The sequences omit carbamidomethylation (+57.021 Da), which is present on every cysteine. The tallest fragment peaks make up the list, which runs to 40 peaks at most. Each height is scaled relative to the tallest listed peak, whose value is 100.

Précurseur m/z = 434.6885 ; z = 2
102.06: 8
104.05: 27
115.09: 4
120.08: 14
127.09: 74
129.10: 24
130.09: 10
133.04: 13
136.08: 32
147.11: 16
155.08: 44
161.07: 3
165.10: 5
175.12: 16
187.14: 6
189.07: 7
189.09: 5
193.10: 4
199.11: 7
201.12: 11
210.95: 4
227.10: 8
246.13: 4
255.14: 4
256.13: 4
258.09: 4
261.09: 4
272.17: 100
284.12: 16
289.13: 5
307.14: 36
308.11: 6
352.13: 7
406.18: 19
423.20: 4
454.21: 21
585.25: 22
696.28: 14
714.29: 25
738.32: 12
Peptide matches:
#1 GPEMFCK: 99%
PTMs: only the fixed ones; Error: +0.6 ppm; Bonds covered: 6 of 6; Organism: Homo sapiens; Order not fixed by the main ion series: none
Peak assignments:
Imm-E 102.06
Imm-M 104.05
Imm-F 120.08
a2 127.09
y1-H2O 129.10
y1-NH3 130.09
Imm-C(cam) 133.04
y1 147.11
b2 155.08
int PE-CO 199.11
int PE 227.10
a3 256.13
int EM 261.09
b3 284.12
y2-H2O 289.13
y2 307.14
int FC 308.11
y6++ 406.18
y3 454.21
y4 585.25
y5-H2O 696.28
y5 714.29

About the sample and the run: organism=Homo sapiens. Sample details: method: strong cation exchange fractionation; extract: strong cation exchange peptide fraction; fraction: SCX fraction 4. The sample was digested using trypsin. Fragmentation was carried out by HCD.